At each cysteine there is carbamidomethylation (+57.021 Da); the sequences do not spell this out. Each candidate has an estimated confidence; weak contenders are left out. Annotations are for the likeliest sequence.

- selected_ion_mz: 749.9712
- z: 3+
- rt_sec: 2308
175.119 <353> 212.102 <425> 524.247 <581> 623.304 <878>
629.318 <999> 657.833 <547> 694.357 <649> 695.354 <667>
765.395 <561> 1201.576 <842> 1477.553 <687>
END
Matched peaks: {"y3²⁺ +EM(+15.99)K": 212.102, "b5": 524.247, "b6 +V": 623.304, "b7 +A": 694.357, "b8 +A": 765.395, "b12-H2O": 1201.576}
Matches:
1. AHDSLVAANPNECDNCGEM(+15.99)K	0.90
PTMs: oxidation on M19; Molecular formula: C87H138N28O36S3; Calculated monoisotopic mass: 2246.8991 Da; Error: -3.2 ppm; Explained intensity: 55%; Backbone bonds with an ion: 5 of 19; Order taken from the database: A1-L5, N9-G17, E18-K20

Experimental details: The proteins underwent trypsin digestion. What were the spectra measured on? Q Exactive.